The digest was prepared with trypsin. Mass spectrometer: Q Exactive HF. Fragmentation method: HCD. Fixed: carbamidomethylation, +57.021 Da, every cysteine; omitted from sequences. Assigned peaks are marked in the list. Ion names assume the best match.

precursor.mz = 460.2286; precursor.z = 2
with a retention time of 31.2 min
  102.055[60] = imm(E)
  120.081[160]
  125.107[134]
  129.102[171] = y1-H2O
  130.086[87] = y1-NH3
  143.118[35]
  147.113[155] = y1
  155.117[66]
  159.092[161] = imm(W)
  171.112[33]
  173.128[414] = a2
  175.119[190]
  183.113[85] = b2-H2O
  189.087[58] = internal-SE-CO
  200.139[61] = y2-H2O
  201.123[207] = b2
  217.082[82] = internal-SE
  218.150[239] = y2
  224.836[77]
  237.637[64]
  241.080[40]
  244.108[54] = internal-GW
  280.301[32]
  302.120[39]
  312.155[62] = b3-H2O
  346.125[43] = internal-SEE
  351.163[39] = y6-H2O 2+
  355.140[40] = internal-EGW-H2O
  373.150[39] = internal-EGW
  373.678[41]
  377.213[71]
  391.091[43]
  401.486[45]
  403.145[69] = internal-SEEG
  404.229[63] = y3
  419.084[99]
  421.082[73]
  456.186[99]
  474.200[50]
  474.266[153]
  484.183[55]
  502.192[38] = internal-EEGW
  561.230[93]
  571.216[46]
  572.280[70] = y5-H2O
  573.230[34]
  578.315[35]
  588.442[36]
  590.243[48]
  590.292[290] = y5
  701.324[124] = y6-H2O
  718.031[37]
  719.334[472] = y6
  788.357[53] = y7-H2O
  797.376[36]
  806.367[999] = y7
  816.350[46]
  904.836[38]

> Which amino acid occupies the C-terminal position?
The residue is lysine (K).

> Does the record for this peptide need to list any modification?
No, none.

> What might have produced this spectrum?
1. LSEEGWAK, 99%

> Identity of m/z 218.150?
m/z 218.150 is identified as y2, representing the last 2 residues (AK), charge 1+.

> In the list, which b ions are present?
b2.

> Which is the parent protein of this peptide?
(thale cress) hypothetical protein (AN1_LOCUS8576, A0A5S9X0A3, Arabidopsis thaliana), residues 76 to 83; number of other genes with the same peptide: 3.

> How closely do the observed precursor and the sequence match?
Calc. m/z 460.2296, error -2.2 ppm.